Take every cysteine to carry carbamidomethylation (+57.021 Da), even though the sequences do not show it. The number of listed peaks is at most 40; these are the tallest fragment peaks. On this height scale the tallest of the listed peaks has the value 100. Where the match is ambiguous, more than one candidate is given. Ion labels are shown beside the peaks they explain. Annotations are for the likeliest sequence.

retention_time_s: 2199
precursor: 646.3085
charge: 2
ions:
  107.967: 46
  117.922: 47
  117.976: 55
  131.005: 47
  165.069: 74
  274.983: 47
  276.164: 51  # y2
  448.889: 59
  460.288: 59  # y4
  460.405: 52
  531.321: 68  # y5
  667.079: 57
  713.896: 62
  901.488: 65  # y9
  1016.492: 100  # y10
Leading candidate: M(+15.99)QDQGNAAAITR - 0.90
PTMs: oxidation on M1; Precursor error: +2.9 ppm; Explained intensity: 39%; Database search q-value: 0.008; Protein match: Uncharacterized protein (LOC112276417, A9SPH7); Residues: 193-204; Taxon: Physcomitrium patens; Neutral mass: 1290.602 Da; Order not fixed by the main ion series: M1-Q2, Q4-A7, A9-I10, T11-R12

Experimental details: The study's record names Physcomitrium patens and Arabidopsis thaliana. The enzyme used for digestion was trypsin. The spectra were recorded on Q Exactive.